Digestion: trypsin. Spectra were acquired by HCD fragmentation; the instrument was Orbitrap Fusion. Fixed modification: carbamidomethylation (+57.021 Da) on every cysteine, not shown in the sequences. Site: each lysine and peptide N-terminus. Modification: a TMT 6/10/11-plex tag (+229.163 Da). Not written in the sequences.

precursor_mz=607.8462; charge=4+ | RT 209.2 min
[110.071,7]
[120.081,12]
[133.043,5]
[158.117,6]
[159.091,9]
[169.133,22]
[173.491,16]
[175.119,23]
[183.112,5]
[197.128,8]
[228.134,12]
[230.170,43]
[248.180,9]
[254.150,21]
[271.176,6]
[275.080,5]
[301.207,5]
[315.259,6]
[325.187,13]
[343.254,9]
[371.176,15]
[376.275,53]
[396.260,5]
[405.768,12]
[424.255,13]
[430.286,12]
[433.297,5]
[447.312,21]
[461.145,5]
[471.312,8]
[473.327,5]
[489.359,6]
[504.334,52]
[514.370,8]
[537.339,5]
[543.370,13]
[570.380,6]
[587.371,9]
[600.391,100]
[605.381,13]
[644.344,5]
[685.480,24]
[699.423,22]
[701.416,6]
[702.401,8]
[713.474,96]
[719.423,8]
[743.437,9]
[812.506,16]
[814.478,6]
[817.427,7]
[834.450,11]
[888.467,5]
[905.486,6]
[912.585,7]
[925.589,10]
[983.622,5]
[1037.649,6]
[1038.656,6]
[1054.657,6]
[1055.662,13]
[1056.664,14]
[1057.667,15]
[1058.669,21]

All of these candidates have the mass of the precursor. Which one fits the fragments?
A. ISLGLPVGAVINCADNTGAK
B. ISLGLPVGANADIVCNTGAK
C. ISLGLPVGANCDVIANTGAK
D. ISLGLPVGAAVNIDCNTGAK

Candidate A, ISLGLPVGAVINCADNTGAK.

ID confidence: 99%
Matched peaks: 133.043 is C(cam) immonium | 169.133 is internal-PV-CO | 197.128 is internal-PV | 228.134 is internal-IN | 230.170 is intact tag | 254.150 is internal-PVG | 275.080 is internal-NC | 315.259 is a1 | 325.187 is internal-PVGA | 343.254 is b1 | 376.275 is y1 | 424.255 is internal-PVGAV | 430.286 is b2 | 447.312 is y2 | 461.145 is internal-NCAD | 504.334 is y3 | 537.339 is internal-PVGAVI | 543.370 is b3 | 587.371 is y4-H2O | 600.391 is b4 | 605.381 is y4 | 685.480 is a5 | 701.416 is y5-H2O | 702.401 is y5-NH3 | 713.474 is b5 | 719.423 is y5 | 817.427 is y6-NH3 | 834.450 is y6 | 888.467 is y7-NH3 | 905.486 is y7 | 1037.649 is b9 | 1038.656 is b9 iso1
Looks chimeric with: AGLVELLLR/2 at m/z 606.90, with 175.119 is y1 | 471.312 is b3 | 514.370 is y4 | 570.380 is b4 | 699.423 is b5 | 812.506 is b6 | 912.585 is y8 | 925.589 is b7